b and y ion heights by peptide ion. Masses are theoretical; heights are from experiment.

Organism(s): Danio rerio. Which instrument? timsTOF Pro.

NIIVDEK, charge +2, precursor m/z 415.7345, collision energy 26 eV
276.155 802 y2+
341.218 35 b3+
391.182 729 y3+
490.251 679 y4+
603.335 999 y5+
716.419 39 y6+

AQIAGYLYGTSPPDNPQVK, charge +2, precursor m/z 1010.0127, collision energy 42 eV
246.181 530 y2+
313.187 604 b3+
374.240 481 y3+
384.224 703 b4+
441.246 111 b5+
471.293 567 y4+
585.336 382 y5+
604.309 801 b6+
700.362 296 y6+
717.393 839 b7+
797.415 259 y7+
880.456 469 b8+
894.468 999 y8+
937.478 148 b9+
981.500 715 y9+
1038.526 271 b10+
1082.548 469 y10+
1125.557 567 b11+
1139.569 777 y11+
1302.632 234 y12+
1415.717 123 y13+
1635.801 542 y15+

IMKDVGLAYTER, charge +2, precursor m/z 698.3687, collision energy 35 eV
568.273 833 y4+
587.322 599 b5+
639.310 999 y5+
752.394 916 y6+
809.415 216 y7+
908.484 616 y8+
991.528 633 b9+
1023.511 833 y9+
1151.605 366 y10+

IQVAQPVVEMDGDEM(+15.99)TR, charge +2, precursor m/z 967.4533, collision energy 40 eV
242.150 577 b2+
341.218 711 b3+
412.255 803 b4+
540.314 999 b5+
552.245 113 y4+
637.367 113 b6+
667.272 741 y5+
724.293 309 y6+
736.435 793 b7+
835.504 422 b8+
839.320 93 y7+
964.546 247 b9+
970.360 824 y8+
1095.587 93 b10+
1099.403 330 y9+
1198.471 103 y10+
1297.540 494 y11+
1394.593 443 y12+

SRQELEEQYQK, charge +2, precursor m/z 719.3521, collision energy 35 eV
372.199 397 b3+
438.235 426 y3+
566.293 764 y4+
614.326 999 b5+
743.368 147 b6+
872.411 132 b7+
1000.469 617 b8+
1291.591 132 b10+

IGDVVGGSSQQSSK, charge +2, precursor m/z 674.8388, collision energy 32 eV
286.140 628 b3+
321.177 423 y3+
385.208 999 b4+
449.235 538 y4+
484.277 256 b5+
577.294 461 y5+
598.320 474 b7+
664.326 307 y6+
685.352 115 b8+
751.358 922 y7+
808.380 538 y8+
865.401 500 y9+
964.469 500 y10+
1028.501 500 b11+

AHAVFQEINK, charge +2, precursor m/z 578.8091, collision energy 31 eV
209.103 999 b2+
261.156 605 y2+
280.140 959 b3+
374.240 421 y3+
379.209 683 b4+
503.282 250 y4+
526.277 342 b5+
631.341 118 y5+
778.409 749 y6+
783.378 552 b7+
877.478 329 y7+
896.462 118 b8+
948.515 289 y8+
1010.505 421 b9+

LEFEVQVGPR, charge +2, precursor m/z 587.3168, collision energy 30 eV
243.134 211 b2+
272.172 80 y2+
329.193 408 y3+
390.202 156 b3+
428.262 290 y4+
519.245 84 b4+
556.320 686 y5+
618.313 56 b5+
655.389 369 y6+
746.372 46 b6+
784.431 13 y7+
845.440 13 b7+
902.462 11 b8+
931.500 999 y8+
1060.542 65 y9+